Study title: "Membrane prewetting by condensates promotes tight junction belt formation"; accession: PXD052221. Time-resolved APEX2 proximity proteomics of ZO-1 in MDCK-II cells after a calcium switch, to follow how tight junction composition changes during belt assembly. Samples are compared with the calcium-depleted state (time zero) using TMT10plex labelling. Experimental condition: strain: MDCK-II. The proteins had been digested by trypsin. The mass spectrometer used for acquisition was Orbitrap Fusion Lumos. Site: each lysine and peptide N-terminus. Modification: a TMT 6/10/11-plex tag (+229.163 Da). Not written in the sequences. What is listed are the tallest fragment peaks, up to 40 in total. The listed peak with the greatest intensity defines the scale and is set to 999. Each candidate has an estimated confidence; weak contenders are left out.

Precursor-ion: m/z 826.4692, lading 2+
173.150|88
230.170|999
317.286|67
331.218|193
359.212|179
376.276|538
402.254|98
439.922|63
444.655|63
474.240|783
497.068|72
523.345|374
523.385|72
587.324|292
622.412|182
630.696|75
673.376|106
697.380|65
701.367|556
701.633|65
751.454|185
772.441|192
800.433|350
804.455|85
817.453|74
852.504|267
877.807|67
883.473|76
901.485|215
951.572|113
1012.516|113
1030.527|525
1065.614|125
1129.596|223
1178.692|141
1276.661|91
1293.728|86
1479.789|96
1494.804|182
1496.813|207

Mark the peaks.
y1 (376.276), y2 (523.345), y3 (622.412), y4 (751.454), y5 (852.504), y6 (951.572), y7 (1065.614), y8 (1178.692), y9 (1293.728), b1 (359.212), b2 (474.240), b3 (587.324), b4 (701.367), b5 (800.433), b6 (901.485), b7 (1030.527), b8 (1129.596), b9 (1276.661), b6-H2O (883.473), b7-H2O (1012.516), a1 (331.218), a4 (673.376), a5 (772.441), cleaved tag (230.170)

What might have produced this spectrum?
EDLNVTEVFK
Reliability: almost certain, 99%
Alternatives: n/a

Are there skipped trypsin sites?
No site was missed.

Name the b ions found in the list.
b1, b2, b3, b4, b5, b6, b7, b8 and b9.

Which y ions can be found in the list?
y1, y2, y3, y4, y5, y6, y7, y8 and y9.